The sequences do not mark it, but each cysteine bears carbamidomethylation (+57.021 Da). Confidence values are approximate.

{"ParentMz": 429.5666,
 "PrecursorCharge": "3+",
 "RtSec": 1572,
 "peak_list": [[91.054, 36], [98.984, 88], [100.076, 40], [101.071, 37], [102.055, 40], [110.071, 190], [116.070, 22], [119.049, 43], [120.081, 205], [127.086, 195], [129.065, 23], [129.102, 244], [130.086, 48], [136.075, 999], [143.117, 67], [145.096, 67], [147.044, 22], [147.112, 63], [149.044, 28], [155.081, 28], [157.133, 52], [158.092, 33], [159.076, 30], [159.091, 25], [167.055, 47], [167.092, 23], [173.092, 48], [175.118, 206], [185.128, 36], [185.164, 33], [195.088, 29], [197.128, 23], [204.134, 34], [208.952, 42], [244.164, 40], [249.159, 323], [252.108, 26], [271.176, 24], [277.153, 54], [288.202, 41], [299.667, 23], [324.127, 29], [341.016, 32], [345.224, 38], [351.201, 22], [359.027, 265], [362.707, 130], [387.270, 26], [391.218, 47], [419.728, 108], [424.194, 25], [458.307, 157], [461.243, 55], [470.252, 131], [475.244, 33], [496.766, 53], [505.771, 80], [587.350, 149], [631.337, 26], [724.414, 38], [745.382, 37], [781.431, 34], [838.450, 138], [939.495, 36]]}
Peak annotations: 175.118 is y1 | 288.202 is y2 | 458.307 is y4 | 587.350 is y5 | 724.414 is y6 | 362.707 is y6++ | 781.431 is y7 | 391.218 is y7++ | 838.450 is y8 | 419.728 is y8++ | 939.495 is y9 | 470.252 is y9++ | 505.771 is y10++ | 277.153 is b2 | 158.092 is y1-NH3 | 271.176 is y2-NH3 | 461.243 is y9-H2O++ | 496.766 is y10-H2O++ | 249.159 is a2 | 145.096 is int AT-CO | 155.081 is int AT-H2O | 157.133 is int LA-CO | 159.076 is int TG | 167.092 is int GH-CO | 173.092 is int AT | 185.128 is int LA | 195.088 is int GH | 252.108 is int GGH | 324.127 is int GHE | 102.055 is imm(E) | 110.071 is imm(H) | 136.075 is imm(Y)
Proposed peptides:
1) YLATGGHEGILR - 0.99
Chemical formula: C57H91N17O17
Precursor error: +0.1 ppm
Explained intensity: 64%
Cleavages seen: 9 of 11
Source protein: Serine-threonine kinase receptor-associated protein (PHATRDRAFT_29212, B7G5M1)
Protein's organism: Phaeodactylum tricornutum
Residues whose order the peaks leave open: Y1-L2, G9-I10

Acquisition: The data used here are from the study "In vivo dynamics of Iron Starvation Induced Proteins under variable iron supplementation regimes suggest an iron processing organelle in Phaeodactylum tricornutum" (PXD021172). The biological source of the sample is Phaeodactylum tricornutum. Recorded for this sample: material: cells. Digested with trypsin. Acquisition instrument: Q Exactive Plus.